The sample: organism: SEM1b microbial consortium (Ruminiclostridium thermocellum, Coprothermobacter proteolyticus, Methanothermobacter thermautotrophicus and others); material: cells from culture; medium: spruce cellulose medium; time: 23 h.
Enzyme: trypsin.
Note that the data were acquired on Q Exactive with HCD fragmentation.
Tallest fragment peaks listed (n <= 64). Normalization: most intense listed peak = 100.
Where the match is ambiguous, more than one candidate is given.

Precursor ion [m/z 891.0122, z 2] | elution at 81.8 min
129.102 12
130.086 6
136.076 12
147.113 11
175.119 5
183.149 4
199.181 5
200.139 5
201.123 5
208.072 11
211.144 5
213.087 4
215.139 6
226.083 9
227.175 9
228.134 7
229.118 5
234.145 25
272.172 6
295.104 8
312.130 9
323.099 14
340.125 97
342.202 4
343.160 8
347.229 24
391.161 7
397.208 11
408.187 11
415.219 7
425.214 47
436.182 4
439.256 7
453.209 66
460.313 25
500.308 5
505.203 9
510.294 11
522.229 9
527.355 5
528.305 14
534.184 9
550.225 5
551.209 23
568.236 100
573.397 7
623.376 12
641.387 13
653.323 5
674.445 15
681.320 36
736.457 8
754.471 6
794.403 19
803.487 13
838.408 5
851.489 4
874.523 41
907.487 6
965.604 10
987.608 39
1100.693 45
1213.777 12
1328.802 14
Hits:
  [Gln->pyro-Glu]-QNNLDILLAETIILSK (confident, 99%)
PTMs: cyclisation to pyroglutamate on the N-terminus
Elemental formula: C80H137N19O26
Explained intensity: 80%
Cleavages seen: 14 of 15
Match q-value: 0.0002
Precursor neutral mass: 1780.010 Da
Order taken from the database: Q1-N2
Annotated peaks:
- 129.102: y1-H2O
- 130.086: y1-NH3
- 147.113: y1
- 199.181: int(IL-CO)
- 200.139: int(NL-CO)
- 201.123: int(LS)
- 208.072: b2-H2O
- 215.139: int(TI)
- 226.083: b2
- 227.175: int(IL)
- 228.134: int(NL)
- 229.118: int(LD)
- 234.145: y2
- 312.130: a3
- 323.099: b3-NH3
- 340.125: b3
- 342.202: int(LDI)
- 343.160: int(NLD)
- 347.229: y3
- 415.219: int(LAET)
- 425.214: a4
- 436.182: b4-NH3
- 453.209: b4
- 460.313: y4
- 550.225: b5-H2O
- 551.209: b5-NH3
- 568.236: b5
- 573.397: y5
- 653.323: a6
- 674.445: y6
- 681.320: b6
- 794.403: b7
- 803.487: y7
- 874.523: y8
- 907.487: b8
- 987.608: y9
- 1100.693: y10
- 1213.777: y11
- 1328.802: y12